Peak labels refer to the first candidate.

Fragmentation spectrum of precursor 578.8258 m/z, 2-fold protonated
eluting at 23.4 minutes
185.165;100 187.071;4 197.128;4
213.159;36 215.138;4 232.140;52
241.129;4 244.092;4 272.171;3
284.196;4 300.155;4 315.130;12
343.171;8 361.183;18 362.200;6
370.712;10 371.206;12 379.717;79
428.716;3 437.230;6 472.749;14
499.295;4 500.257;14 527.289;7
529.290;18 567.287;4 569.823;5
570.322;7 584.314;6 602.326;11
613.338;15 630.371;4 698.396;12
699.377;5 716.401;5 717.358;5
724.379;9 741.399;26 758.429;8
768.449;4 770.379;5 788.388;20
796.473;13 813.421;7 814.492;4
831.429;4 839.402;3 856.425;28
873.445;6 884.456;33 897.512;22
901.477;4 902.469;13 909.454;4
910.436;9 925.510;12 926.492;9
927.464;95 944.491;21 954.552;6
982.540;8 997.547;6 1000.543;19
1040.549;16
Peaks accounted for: 185.165 -> a2 | 187.071 -> internal AD | 213.159 -> b2 | 232.140 -> y2 | 244.092 -> internal DQ | 284.196 -> b3 | 300.155 -> internal IAD | 315.130 -> internal ADQ | 343.171 -> y3-H2O | 361.183 -> y3 | 370.712 -> y6-H2O^2 | 371.206 -> y6-NH3^2 | 379.717 -> y6^2 | 428.716 -> y7-NH3^2 | 437.230 -> y7^2 | 472.749 -> y8^2 | 500.257 -> y4-NH3 | 527.289 -> b5 | 529.290 -> y9^2 | 569.823 -> parent-H2O^2 | 570.322 -> parent-H2O^2 iso1 | 613.338 -> y5-NH3 | 630.371 -> y5 | 741.399 -> y6-NH3 | 758.429 -> y6 | 796.473 -> b7 | 856.425 -> y7-NH3 | 873.445 -> y7 | 897.512 -> a8 | 925.510 -> b8 | 927.464 -> y8-NH3 | 944.491 -> y8 | 982.540 -> b9 | 1040.549 -> y9-NH3
Match: VIADQLREGR
Posterior probability: 99%
Mods: none
Formula: C48H85N17O16
Monoisotopic mass: 1155.6360 Da
Precursor mass error: +0.9 ppm
Matched intensity: 75%
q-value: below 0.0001
Species: Leishmania mexicana
Order not shown by the fragments: L6-R7

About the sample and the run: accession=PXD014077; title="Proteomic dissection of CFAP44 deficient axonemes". Source organism: Leishmania mexicana MHOM/GT/2001/U1103. Sample conditions: strain: MHOM/GT/2001/U1103 Cas9 T7; material: flagellar skeletons (axonemes) of promastigotes; genotype: parental (Cas9 T7); extract: detergent- and salt-insoluble flagellar skeleton fraction. Peptides were produced with trypsin as the protease. Acquisition: HCD on Q Exactive.